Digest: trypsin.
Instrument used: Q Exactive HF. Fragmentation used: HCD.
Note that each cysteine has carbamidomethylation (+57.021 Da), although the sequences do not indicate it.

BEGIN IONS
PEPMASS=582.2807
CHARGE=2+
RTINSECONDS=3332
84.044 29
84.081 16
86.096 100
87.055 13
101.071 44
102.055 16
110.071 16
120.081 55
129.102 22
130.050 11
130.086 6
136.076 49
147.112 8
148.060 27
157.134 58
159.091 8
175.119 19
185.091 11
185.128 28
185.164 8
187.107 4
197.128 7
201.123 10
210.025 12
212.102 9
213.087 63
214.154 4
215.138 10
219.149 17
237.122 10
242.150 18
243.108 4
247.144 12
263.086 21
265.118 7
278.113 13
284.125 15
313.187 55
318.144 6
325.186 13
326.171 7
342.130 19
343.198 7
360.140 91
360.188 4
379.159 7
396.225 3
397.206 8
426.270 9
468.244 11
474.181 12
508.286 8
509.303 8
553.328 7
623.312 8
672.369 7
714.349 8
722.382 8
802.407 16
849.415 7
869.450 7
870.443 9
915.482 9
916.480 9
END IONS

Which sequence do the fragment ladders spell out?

The precursor ion at m/z 582.2807 carries charge 2+, so its neutral mass is 1162.547 Da.

Stepping through the y ions from the C-terminus, beginning from water plus a proton (19.018):
y1 148.060: +129.042 = E
y2 263.086: +115.026 = D
y3 360.140: +97.054 = P
y4 474.181: +114.041 = N
What remains between the final y ion and the whole peptide (MH+)? 689.37 = residues not identified by this step

b ions, from the N-terminus, starting at a proton (1.007):
b2 185.128: +184.121 = possibly A + L/I
b3 313.187: +128.059 = Q
b4 426.270: +113.083 = L/I

b 426.270 plus y 474.181 differs from the neutral mass plus two protons by 264.11 = possibly T + Y

From these steps alone: <gap 184.121>QL<gap 264.11>NPDE. I and L are not distinguished.

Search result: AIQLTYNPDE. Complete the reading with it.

184.121: AI, 184.121 by calculation
264.11: TY, 264.111 by calculation
Its calculated mass is 1162.551 Da, and the precursor gives 1162.547.

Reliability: confident
Fragment matches:
Imm-E-18 84.04
Imm-L/I 86.10
Imm-N 87.06
Imm-Q 101.07
Imm-E 102.06
y1-18 130.05
Imm-Y 136.08
y1 148.06
a2 157.13
int. PD-28 185.09
b2 185.13
int. LT-18 197.13
int. NP 212.10
int. PD 213.09
int. IQ-28 214.15
int. LT 215.14
int. TY-28 237.12
int. IQ 242.15
y2 263.09
int. TY 265.12
int. YN 278.11
b3 313.19
int. QLT-18 325.19
y3-18 342.13
int. QLT 343.20
y3 360.14
int. TYN 379.16
b4 426.27
y4 474.18
b5-18 509.30
b6-18 672.37